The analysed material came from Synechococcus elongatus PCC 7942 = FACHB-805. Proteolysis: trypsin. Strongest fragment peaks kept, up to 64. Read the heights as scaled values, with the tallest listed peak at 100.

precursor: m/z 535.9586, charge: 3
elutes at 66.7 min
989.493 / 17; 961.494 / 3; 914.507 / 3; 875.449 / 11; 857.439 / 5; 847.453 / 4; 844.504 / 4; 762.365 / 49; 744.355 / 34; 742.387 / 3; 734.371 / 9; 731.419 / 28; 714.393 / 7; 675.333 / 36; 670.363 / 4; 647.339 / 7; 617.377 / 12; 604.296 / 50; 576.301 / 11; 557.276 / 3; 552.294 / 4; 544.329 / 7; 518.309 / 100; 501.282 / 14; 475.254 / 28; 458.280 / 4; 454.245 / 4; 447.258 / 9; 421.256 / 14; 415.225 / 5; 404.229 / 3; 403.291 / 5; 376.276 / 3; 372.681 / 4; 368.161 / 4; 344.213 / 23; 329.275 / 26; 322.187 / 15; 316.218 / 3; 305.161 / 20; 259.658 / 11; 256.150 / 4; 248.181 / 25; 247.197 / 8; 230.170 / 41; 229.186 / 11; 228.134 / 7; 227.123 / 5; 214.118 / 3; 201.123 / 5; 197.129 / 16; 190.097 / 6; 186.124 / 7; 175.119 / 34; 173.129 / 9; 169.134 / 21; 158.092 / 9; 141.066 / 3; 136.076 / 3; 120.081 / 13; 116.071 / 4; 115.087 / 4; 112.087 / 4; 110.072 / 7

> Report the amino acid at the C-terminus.
R, arginine.

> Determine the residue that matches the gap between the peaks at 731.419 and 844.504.
The match is leucine or isoleucine (L/I): gap 113.085, residue mass 113.084.

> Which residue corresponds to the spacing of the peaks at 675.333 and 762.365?
With a residue mass of 87.032, serine (S) matches the gap of 87.032.

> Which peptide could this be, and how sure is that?
[+229.1629]-NMEASLNVPVFR
Confidence: confident

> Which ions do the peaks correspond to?
immonium R-NH3 at 112.087 | immonium F at 120.081 | y1-NH3 at 158.092 | VP-CO internal at 169.134 | SL-CO internal at 173.129 | y1 at 175.119 | NV-CO internal at 186.124 | VP internal at 197.129 | SL internal at 201.123 | NV internal at 214.118 | LN internal at 228.134 | intact tag at 230.170 | y4++ at 259.658 | y2-NH3 at 305.161 | a1 at 316.218 | y2 at 322.187 | b1 at 344.213 | y3-NH3 at 404.229 | y3 at 421.256 | a2 at 447.258 | b2 at 475.254 | y4-NH3 at 501.282 | y4 at 518.309 | a3 at 576.301 | b3 at 604.296 | y5 at 617.377 | a4 at 647.339 | b4 at 675.333 | y6-NH3 at 714.393 | y6 at 731.419 | a5 at 734.371 | b5-H2O at 744.355 | b5 at 762.365 | y7 at 844.504 | a6 at 847.453 | b6-H2O at 857.439 | b6 at 875.449 | y8-NH3 at 914.507 | a7 at 961.494 | b7 at 989.493

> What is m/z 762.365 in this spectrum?
m/z 762.365: b5, the first 5 residues (NMEAS), charge 1+.

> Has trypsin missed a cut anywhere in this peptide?
There are none.